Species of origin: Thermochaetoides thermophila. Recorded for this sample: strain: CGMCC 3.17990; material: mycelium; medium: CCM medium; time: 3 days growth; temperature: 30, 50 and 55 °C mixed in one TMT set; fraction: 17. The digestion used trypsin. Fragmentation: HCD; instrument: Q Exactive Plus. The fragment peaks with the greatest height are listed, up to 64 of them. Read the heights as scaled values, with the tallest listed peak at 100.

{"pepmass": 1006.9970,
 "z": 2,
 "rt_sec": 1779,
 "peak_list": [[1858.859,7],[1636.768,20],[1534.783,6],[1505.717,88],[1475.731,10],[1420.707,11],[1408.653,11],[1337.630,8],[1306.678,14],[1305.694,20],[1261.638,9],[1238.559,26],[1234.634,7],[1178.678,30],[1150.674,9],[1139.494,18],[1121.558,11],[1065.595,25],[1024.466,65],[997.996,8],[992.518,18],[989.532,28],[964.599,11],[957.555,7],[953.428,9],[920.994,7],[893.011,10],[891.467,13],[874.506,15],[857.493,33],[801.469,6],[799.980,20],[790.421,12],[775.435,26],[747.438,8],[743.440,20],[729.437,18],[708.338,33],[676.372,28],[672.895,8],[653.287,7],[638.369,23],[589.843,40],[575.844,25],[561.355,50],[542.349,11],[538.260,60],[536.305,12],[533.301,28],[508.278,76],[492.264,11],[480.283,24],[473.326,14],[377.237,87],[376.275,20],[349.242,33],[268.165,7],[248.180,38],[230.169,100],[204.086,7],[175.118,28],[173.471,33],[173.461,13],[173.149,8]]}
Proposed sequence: (+229.16)-FMPAVVDASNVDFSER
P(correct): 99%
Elemental formula: C86[13C]4H138N21[15N]O28S
Theoretical neutral mass: 2011.9876 Da
Precursor mass error: -4.1 ppm
Matched intensity: 53%
Cleavages seen: 11 of 15
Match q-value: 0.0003
Organism: Chaetomium thermophilum
Precursor neutral mass: 2011.979 Da
Residues whose order the peaks leave open: P3-A4, S9-N10, F13-E15
Ions assigned: 175.12 is y1 | 230.17 is whole tag | 268.17 is internal-PAV | 349.24 is a1 | 377.24 is b1 | 480.28 is a2 | 508.28 is b2 | 538.26 is y4 | 653.29 is y5 | 676.37 is b4 | 747.44 is a5 | 775.44 is b5 | 874.51 is b6 | 953.43 is y8 | 989.53 is b7 | 998.00 is precursor-H2O^2 | 1024.47 is y9 | 1139.49 is y10 | 1238.56 is y11 | 1261.64 is b10 | 1337.63 is y12 | 1475.73 is b12 | 1505.72 is y14 | 1636.77 is y15